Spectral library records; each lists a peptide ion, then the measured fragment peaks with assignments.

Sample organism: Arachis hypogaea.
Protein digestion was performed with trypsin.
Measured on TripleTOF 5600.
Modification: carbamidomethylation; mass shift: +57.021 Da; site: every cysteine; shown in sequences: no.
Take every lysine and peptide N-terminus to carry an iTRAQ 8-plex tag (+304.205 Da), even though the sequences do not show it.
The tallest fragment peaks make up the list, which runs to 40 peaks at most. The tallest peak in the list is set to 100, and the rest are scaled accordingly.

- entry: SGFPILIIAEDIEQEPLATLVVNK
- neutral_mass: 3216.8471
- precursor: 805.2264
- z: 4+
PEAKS
143.10 9%
145.10 10%
183.15 22%
199.18 8%
201.09 8%
201.13 10%
201.18 16%
211.15 18%
219.19 14%
240.10 12%
258.11 10% (EQ internal)
268.17 8%
282.18 11%
305.21 9% (tag ion)
316.12 14%
365.22 16%
392.24 8% (b1)
429.19 8% (IAED internal)
449.27 24% (b2)
451.32 28% (y1)
565.34 15%
565.36 33% (y2)
565.38 13%
568.33 22% (a3)
568.35 14%
596.33 100% (b3)
664.41 45% (y3)
664.45 11%
693.38 27% (b4)
763.47 8%
763.50 26% (y4)
778.47 9%
876.58 9% (y5)
919.55 27%
919.55 94% (b6)
920.54 20%
977.62 10% (y6)
1032.63 82% (b7)
1033.62 8%
1258.80 10% (y9)
Confidence: 99%